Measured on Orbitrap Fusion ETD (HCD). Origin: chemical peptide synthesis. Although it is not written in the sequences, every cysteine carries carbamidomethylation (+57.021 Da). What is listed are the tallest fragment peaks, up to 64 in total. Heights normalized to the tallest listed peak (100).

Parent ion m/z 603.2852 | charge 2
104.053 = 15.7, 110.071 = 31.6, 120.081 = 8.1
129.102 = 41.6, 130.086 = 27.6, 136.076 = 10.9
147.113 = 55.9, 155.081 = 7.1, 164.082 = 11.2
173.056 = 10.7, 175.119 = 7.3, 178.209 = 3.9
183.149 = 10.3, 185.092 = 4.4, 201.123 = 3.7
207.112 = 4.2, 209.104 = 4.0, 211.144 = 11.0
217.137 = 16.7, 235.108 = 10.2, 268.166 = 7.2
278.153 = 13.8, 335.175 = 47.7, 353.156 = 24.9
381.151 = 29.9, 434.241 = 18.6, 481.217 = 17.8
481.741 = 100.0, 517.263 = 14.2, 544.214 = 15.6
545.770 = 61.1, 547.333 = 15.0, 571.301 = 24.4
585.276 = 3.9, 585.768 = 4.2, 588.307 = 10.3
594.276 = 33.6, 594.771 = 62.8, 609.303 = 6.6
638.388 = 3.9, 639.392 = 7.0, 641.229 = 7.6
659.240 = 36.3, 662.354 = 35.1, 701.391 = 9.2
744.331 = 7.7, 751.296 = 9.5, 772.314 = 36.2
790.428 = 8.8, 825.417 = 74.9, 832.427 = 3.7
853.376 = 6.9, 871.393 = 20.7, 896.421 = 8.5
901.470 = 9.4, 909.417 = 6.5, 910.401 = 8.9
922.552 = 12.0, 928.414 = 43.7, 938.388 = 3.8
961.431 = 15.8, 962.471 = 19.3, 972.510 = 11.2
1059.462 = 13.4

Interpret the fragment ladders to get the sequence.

The uncharged mass of the precursor at m/z 603.2852 (2+) is 1204.556 Da.

y ladder (C-terminus first), start = water + proton (19.018):
y1 147.113: +128.095 = K
y2 278.153: +131.040 = M
y3 335.175: +57.022 = G
y4 434.241: +99.066 = V
y6 662.354: +228.113 = tentatively D + L/I, or E + V, or M + P, order unknown
y7 825.417: +163.063 = Y
y8 962.471: +137.054 = H
From the last y ion to the whole peptide (MH+): 243.09 = tentatively D + Q, or E + N, or G + W, order unknown

b series, read from the N-terminus, starting from a proton (1.007):
b2 173.056: +172.049 = tentatively D + G, order unknown
b4 381.151: +208.095 = tentatively A + H, order unknown
b5 544.214: +163.063 = Y
b6 659.240: +115.026 = D
b8 871.393: +212.153 = tentatively L/I + V, order unknown
b9 928.414: +57.021 = G
b10 1059.462: +131.048 = M
Mass difference, last b ion to MH+ minus H2O: 128.09 = K

Across the two ladders, b 173.056 to the complement of y 962.471: 71.04 = A
Across the two ladders, b 659.240 to the complement of y 434.241: 113.09 = L/I

Reading, N- to C-terminus: [172.049]AHYDLVGMK (unresolved stretches are given as masses). Mass does not tell L from I, so L stands for either.

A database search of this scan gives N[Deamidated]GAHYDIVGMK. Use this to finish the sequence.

N[Deamidated]G weighs 172.048, for the gap of 172.049.
The whole peptide comes to 1204.555 Da, against 1204.556 measured.

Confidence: almost certain
Identified fragments:
m/z 104.053: M immonium
m/z 110.071: H immonium
m/z 129.102: y1-H2O
m/z 130.086: y1-NH3
m/z 136.076: Y immonium
m/z 147.113: y1
m/z 173.056: b2
m/z 209.104: int(AH)
m/z 278.153: y2
m/z 335.175: y3
m/z 353.156: a4
m/z 381.151: b4
m/z 434.241: y4
m/z 481.741: y8²⁺
m/z 517.263: y9²⁺
m/z 544.214: b5
m/z 545.770: y10²⁺
m/z 594.276: prec-H2O²⁺
m/z 594.771: prec-NH3²⁺
m/z 641.229: b6-H2O
m/z 659.240: b6
m/z 662.354: y6
m/z 825.417: y7
m/z 853.376: b8-H2O
m/z 871.393: b8
m/z 910.401: b9-H2O
m/z 928.414: b9
m/z 962.471: y8
m/z 1059.462: b10